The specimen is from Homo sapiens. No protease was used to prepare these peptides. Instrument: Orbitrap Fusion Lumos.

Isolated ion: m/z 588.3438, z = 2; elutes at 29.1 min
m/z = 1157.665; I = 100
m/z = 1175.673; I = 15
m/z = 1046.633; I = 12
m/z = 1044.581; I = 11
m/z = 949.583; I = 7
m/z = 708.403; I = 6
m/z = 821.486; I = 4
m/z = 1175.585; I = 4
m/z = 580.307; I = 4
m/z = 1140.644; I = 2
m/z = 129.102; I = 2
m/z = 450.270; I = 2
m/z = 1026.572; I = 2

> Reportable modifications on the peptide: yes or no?
No, nothing to report.

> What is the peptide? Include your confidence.
EPKLKYERL (0.99)

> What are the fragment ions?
[(1175.67, "parent"), (1046.63, "y8"), (1044.58, "b8"), (949.58, "y7"), (708.40, "y5"), (821.49, "y6"), (580.31, "y4"), (450.27, "b4-H2O"), (1026.57, "b8-H2O")]

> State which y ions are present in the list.
y4, y5, y6, y7 and y8.

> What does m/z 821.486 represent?
At m/z 821.486: y6, corresponding to the last 6 residues (LKYERL), charge 1+.

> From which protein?
Vacuolar protein sorting-associated protein 41 homolog (VPS41, P49754), residues 27 to 35.

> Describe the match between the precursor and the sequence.
By calculation the m/z is 588.3428, which means an error of +1.7 ppm.